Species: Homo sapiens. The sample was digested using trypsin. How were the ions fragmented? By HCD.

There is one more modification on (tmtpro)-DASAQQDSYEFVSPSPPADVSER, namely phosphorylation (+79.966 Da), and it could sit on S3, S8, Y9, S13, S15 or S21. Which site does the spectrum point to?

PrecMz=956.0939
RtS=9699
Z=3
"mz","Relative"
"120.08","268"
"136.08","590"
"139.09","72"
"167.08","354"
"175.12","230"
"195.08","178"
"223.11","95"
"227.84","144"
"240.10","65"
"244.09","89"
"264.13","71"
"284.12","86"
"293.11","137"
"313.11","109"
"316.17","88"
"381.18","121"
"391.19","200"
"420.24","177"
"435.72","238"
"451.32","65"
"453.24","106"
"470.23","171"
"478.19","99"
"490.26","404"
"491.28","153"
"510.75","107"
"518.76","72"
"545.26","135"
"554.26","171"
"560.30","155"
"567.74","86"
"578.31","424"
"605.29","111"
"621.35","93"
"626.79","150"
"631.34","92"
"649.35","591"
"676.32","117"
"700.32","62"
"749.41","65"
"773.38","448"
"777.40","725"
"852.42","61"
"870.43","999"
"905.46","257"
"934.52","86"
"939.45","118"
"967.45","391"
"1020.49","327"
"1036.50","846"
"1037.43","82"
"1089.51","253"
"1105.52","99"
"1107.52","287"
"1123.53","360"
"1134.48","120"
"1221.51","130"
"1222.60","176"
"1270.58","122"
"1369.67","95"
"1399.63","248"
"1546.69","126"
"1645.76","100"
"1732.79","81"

The site is S15, that is, (tmtpro)-DASAQQDSYEFVSPS(ph)PPADVSER. The fragment evidence, y10²⁺ at 567.74, y9 at 1037.43 and y10 at 1134.48, agrees with S15 but not with S13. There is a fit between y11 at 1221.51, b10 at 1399.63 and b11 at 1546.69 and S15, and none between y11 at 1221.51, b10 at 1399.63 and b11 at 1546.69 and Y9. Placement on S15 fits y4 at 490.26, y7 at 773.38 and y8 at 870.43; placement on S21 does not.

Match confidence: 99%
Peak identities: 120.08 = imm F; 136.08 = imm Y; 175.12 = y1; 244.09 = int. QD; 284.12 = int. PAD; 293.11 = int. YE; 381.18 = int. PPAD; 391.19 = y3; 420.24 = b1; 435.72 = y8²⁺; 470.23 = y9-H3PO4²⁺; 490.26 = y4; 491.28 = b2; 518.76 = y10-H3PO4²⁺; 560.30 = b3-H2O; 567.74 = y10²⁺; 578.31 = b3; 605.29 = y5; 621.35 = a4; 631.34 = b4-H2O; 649.35 = b4; 676.32 = y6; 749.41 = a5; 773.38 = y7; 777.40 = b5; 852.42 = y8-H2O; 870.43 = y8; 905.46 = b6; 939.45 = y9-H3PO4; 1020.49 = b7; 1036.50 = y10-H3PO4; 1037.43 = y9; 1089.51 = b8-H2O; 1107.52 = b8; 1123.53 = y11-H3PO4; 1134.48 = y10; 1221.51 = y11; 1222.60 = y12-H3PO4; 1270.58 = b9; 1369.67 = y13-H3PO4; 1399.63 = b10; 1546.69 = b11; 1645.76 = b12; 1732.79 = b13